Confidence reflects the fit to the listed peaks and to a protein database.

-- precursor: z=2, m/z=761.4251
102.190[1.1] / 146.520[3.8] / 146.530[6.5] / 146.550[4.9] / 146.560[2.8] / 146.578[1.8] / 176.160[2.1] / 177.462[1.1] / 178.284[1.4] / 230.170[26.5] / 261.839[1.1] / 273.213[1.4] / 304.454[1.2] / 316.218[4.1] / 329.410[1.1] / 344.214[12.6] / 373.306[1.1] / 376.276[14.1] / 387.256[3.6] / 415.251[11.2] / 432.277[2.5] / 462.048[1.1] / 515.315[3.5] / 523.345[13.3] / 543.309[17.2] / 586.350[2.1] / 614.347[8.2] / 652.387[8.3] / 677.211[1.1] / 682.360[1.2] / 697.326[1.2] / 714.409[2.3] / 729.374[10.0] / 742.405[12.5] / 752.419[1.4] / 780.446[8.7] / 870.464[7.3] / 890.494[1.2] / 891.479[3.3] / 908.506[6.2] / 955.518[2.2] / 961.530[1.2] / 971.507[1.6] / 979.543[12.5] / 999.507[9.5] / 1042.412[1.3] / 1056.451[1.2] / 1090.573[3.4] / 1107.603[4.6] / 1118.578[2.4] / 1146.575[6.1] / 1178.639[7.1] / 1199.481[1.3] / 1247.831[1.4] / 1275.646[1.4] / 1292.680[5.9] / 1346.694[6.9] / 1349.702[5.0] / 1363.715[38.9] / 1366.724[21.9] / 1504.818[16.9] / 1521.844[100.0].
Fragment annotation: 376.276 -> y1 +K(tmt), 523.345 -> y2 +F, 652.387 -> y3 +E, 780.446 -> y4 +Q, 908.506 -> y5 +Q, 979.543 -> y6 +A, 1107.603 -> y7 +Q, 1178.639 -> y8 +A, 344.214 -> b1 +(tmt)-N, 415.251 -> b2 +A, 543.309 -> b3 +Q, 614.347 -> b4 +A, 742.405 -> b5 +Q, 870.464 -> b6 +Q, 999.507 -> b7 +E, 1146.575 -> b8 +F, 890.494 -> y5-H2O, 891.479 -> y5-NH3, 961.530 -> y6-H2O, 1090.573 -> y7-NH3, 316.218 -> a1, 387.256 -> a2, 515.315 -> a3, 586.350 -> a4, 714.409 -> a5, 971.507 -> a7, 1118.578 -> a8, 752.419 -> prec-H2O++, 1521.844 -> prec, 230.170 -> intact tag
Candidate sequences:
* (tmt)-NAQAQQEFK(tmt) | 0.99
Modifications: a TMT 6/10/11-plex tag on the N-terminus and a TMT 6/10/11-plex tag on K9 | Precursor mass error: +0.2 ppm | Explained intensity: 67% | Cleavages seen: 8 of 8 | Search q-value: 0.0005 | Protein's organism: Mus musculus

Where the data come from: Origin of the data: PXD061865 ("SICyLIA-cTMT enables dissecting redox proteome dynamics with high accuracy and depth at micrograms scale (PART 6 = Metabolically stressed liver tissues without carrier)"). Sample: Mus musculus. The enzyme used for digestion was trypsin. Acquisition was done on Orbitrap Fusion Lumos. These are deconvoluted peaks, so an ion of higher charge, the precursor included, can appear at its 1+ m/z.